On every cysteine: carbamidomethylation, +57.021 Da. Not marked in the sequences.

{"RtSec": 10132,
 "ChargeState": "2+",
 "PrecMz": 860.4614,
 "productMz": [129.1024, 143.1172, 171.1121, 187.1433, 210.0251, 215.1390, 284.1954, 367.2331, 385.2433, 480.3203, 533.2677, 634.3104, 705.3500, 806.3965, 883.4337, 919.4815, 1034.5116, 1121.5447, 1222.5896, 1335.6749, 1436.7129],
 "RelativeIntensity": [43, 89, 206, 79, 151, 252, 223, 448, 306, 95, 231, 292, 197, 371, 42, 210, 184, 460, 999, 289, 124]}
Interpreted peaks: 1222.5896 = y12, 1121.5447 = y11, 367.2331 = b4-H2O, 806.3965 = y8, 385.2433 = b4, 634.3104 = y6, 1335.6749 = y13, 215.1390 = internal LT, 533.2677 = y5, 284.1954 = b3, 919.4815 = y9, 171.1121 = b2, 705.3500 = y7, 1034.5116 = y10, 1436.7129 = y14, 480.3203 = b5-H2O, 143.1172 = a2, 187.1433 = internal LT-CO, 129.1024 = y1-H2O
Peptide: GLLTLTSDLTATGNSQK - 0.99
Mods: none | Molecular formula: C72H126N20O28 | Calculated monoisotopic mass: 1718.9050 Da | Intensity explained: 96% | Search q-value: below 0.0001 | Species: Pseudomonas putida

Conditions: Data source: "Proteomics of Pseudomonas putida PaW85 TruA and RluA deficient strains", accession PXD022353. The origin of the sample is Pseudomonas putida KT2440. Experimental condition: strain: PaW85 (KT2440 isogenic); material: whole cells; genotype: rluA deletion; medium: M9 glucose + casamino acids; time: mid-log phase. Proteins were digested with trypsin. What were the spectra measured on? LTQ Orbitrap XL.